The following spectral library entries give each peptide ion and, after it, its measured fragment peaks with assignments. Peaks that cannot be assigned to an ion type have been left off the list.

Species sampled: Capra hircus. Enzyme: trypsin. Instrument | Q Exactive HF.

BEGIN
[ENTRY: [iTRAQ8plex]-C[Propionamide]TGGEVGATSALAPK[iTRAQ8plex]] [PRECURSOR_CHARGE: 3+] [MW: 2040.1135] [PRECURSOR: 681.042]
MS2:
101.071 5 internal GA-28
102.055 5 imm. E
129.066 6 internal GA
157.097 5 internal VG
185.129 4 internal AL
187.071 3 internal GE
212.103 8 internal GAT-18
230.114 4 internal GAT
274.687 27 y2(2+)
451.315 44 y1
479.254 20 b1
548.366 100 y2
580.302 9 b2
619.405 17 y3
637.320 10 b3
694.345 14 b4
732.486 8 y4
795.393 8 a5
803.526 4 y5
823.387 94 b5
894.463 5 a6
922.455 38 b6
979.477 49 b7
1022.519 5 a8
1050.514 24 b8
1220.583 6 b10-18
1291.624 4 b11-18
1309.628 4 b11
END
Est. probability: 0.90

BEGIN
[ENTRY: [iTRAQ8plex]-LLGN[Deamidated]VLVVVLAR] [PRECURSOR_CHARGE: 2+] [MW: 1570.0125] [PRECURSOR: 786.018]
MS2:
112.087 4 imm. R-17
171.148 4 internal VV-28
175.119 39 y1
199.145 5 internal VV
213.160 10 internal VL
246.156 6 y2
312.227 14 internal VLV
342.213 8 y3-17
359.241 6 y3
385.208 8 internal LGN[Deamidated]V
390.298 15 a1
411.297 10 internal VLVV
418.293 70 b1
427.252 5 internal N[Deamidated]VLV
458.308 8 y4
503.383 9 a2
531.372 15 b2
557.378 9 y5
588.398 5 b3
656.447 10 y6
703.424 25 b4
769.536 21 y7
802.503 14 b5
868.599 100 y8
915.577 20 b6
966.595 4 y9-17
983.624 29 y9
1014.643 13 b7
1040.646 45 y10
1113.715 9 b8
1153.730 52 y11
END
Est. probability: 0.90

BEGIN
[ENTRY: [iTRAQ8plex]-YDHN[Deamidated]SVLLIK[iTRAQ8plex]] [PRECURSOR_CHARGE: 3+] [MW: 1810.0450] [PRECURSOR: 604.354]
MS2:
110.071 100 imm. H
136.076 15 imm. Y
305.210 31 cleaved tag
360.683 23 b3(2+)
418.197 26 b4(2+)
451.315 63 y1
452.707 31 b5-18(2+)
461.713 44 b5(2+)
468.274 12 b1
502.241 15 b6-18(2+)
511.248 15 b6(2+)
564.400 23 y2
583.300 57 b2
677.483 10 y3
720.358 14 b3
END
Est. probability: 0.99